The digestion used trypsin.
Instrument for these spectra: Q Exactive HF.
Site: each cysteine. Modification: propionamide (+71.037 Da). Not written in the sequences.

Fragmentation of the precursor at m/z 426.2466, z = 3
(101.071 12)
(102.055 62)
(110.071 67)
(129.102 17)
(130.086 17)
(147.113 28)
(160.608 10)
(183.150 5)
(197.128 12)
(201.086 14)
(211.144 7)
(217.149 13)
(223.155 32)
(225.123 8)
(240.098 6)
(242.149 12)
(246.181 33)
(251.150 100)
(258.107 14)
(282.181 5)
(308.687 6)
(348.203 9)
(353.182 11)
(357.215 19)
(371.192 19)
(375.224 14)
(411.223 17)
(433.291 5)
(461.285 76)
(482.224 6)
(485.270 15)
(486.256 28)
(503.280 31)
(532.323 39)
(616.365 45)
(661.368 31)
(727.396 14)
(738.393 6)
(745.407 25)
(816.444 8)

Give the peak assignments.
immonium Q 101.071; immonium E 102.055; immonium H 110.071; y(1)-H2O 129.102; y(1)-NH3 130.086; y(1) 147.113; internal LP-CO 183.150; internal AE 201.086; internal LP 211.144; a(2) 223.155; internal QE-H2O 240.098; internal LQ 242.149; y(2) 246.181; b(2) 251.150; internal QE 258.107; internal PLA 282.181; y(5)²⁺ 308.687; b(3) 348.203; internal ELQ-H2O 353.182; y(3)-H2O 357.215; internal ELQ 371.192; y(3) 375.224; internal PLAE 411.223; a(4) 433.291; b(4) 461.285; y(4)-H2O 485.270; y(4)-NH3 486.256; y(4) 503.280; b(5) 532.323; y(5) 616.365; b(6) 661.368; y(6)-H2O 727.396; y(6) 745.407; y(7) 816.444

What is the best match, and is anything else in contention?
HLPLAELQEVK - almost certain